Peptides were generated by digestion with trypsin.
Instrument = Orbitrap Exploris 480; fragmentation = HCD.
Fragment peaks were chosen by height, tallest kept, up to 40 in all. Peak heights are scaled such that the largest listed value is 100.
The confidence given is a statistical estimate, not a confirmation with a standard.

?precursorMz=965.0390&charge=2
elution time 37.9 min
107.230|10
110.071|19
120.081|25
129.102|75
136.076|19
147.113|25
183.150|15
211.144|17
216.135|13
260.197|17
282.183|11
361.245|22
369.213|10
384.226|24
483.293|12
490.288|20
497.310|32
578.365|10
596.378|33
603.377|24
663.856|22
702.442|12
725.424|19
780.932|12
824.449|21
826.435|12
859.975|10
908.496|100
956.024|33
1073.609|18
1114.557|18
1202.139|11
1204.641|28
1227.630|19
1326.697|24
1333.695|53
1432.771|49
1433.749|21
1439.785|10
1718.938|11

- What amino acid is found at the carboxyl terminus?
  Lysine, i.e. K.

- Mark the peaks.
  147.113 (y1), 260.197 (y2), 361.245 (y3), 490.288 (y4), 603.377 (y5), 702.442 (y6), 1073.609 (y9), 1204.641 (y10), 1333.695 (y11), 1432.771 (y12), 780.932 (y13^2), 824.449 (y14^2), 1718.938 (y15), 859.975 (y15^2), 908.496 (y16^2), 211.144 (b2), 282.183 (b3), 369.213 (b4), 497.310 (b5), 596.378 (b6), 725.424 (b7), 1114.557 (b10), 1227.630 (b11), 1326.697 (b12), 663.856 (b12^2), 1439.785 (b13), 129.102 (y1-H2O), 578.365 (b6-H2O), 826.435 (b15-H2O^2), 183.150 (a2), 956.024 (parent-H2O^2), 216.135 (internal-SK), 384.226 (internal-PASK), 483.293 (internal-PASKV)

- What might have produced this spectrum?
  IPASKVEMEEIVIETLK
Chance of being right: 99%
Other candidates: none